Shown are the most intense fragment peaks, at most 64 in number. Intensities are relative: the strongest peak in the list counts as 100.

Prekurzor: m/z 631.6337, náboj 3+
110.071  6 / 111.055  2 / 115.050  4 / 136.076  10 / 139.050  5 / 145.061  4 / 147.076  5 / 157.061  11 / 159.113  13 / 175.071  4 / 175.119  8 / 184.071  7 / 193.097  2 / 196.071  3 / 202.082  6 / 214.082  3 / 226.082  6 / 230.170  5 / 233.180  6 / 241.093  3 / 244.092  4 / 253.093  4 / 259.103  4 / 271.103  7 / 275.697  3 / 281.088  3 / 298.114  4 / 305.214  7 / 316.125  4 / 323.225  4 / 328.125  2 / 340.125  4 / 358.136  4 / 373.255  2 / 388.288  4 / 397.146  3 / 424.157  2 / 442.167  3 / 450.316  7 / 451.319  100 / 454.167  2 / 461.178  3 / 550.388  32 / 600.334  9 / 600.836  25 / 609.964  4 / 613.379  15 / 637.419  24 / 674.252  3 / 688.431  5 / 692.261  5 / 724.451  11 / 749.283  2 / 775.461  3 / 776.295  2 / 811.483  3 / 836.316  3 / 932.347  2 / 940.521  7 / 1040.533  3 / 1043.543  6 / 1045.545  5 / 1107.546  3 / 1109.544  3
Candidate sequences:
* GGSSSGGGYGSGGGGSSSVK[TMTpro] (90%)
Formula: C69[13C]7H122N22[15N]2O32; Calculated mass: 1891.8833 Da; Backbone bonds with an ion: 7 of 19; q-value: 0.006; Taxon: Homo sapiens
Peaks accounted for:
ion	m/z
b2	115.050
imm Y	136.076
int(GS)	145.061
int(SS-CO)	147.076
int(SS-H2O)	157.061
int(SS)	175.071
b3-H2O	184.071
b3	202.082
int(SGGG)	259.103
b4-H2O	271.103
y2(2+)	275.697
tag ion	305.214
b5-H2O	358.136
y1	451.319
y2	550.388
y3	637.419
b9-H2O	692.261
y4	724.451
b10-H2O	749.283
y5	811.483
b11-H2O	836.316

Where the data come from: Sample from Homo sapiens. The protease here was trypsin. Measured on Orbitrap Exploris 480 (HCD).